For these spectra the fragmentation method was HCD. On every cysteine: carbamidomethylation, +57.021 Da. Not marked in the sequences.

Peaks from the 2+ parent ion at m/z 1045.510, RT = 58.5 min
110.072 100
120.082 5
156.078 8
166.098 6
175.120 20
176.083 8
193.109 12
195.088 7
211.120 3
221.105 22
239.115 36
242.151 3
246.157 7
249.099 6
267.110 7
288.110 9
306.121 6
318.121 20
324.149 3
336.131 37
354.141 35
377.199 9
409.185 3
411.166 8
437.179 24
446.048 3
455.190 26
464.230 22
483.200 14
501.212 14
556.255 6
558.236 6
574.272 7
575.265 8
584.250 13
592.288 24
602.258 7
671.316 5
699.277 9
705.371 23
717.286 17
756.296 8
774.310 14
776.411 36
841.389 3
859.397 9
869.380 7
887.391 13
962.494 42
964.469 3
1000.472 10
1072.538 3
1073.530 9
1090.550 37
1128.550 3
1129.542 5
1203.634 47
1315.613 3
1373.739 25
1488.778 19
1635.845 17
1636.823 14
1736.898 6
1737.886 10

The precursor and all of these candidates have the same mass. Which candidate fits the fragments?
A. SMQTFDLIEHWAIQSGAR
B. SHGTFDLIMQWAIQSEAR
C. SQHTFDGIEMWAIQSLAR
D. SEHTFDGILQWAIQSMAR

Answer: D
Matched b and y fragment ions: 2 for A, 2 for B, 4 for C and 21 for D.

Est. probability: 0.99
Ion assignments:
Imm-H	110.072
Imm-F	120.082
y(1)	175.120
internal HT-CO	211.120
internal HT-H2O	221.105
internal HT	239.115
internal LQ	242.151
y(2)	246.157
internal EH-H2O	249.099
internal EH	267.110
b(3)-H2O	336.131
b(3)	354.141
y(3)	377.199
b(4)-H2O	437.179
b(4)	455.190
y(4)	464.230
internal HTFD	501.212
b(10)-NH3 2+	556.255
y(5)-H2O	574.272
y(5)-NH3	575.265
b(5)-H2O	584.250
y(5)	592.288
b(5)	602.258
b(6)-H2O	699.277
y(6)	705.371
b(6)	717.286
b(7)-H2O	756.296
b(7)	774.310
y(7)	776.411
a(8)	859.397
b(8)-H2O	869.380
b(8)	887.391
y(8)	962.494
b(9)	1000.472
y(9)-H2O	1072.538
y(9)-NH3	1073.530
y(9)	1090.550
y(10)	1203.634
y(12)	1373.739
y(13)	1488.778
y(14)	1635.845
y(15)	1736.898
y(15) 13C	1737.886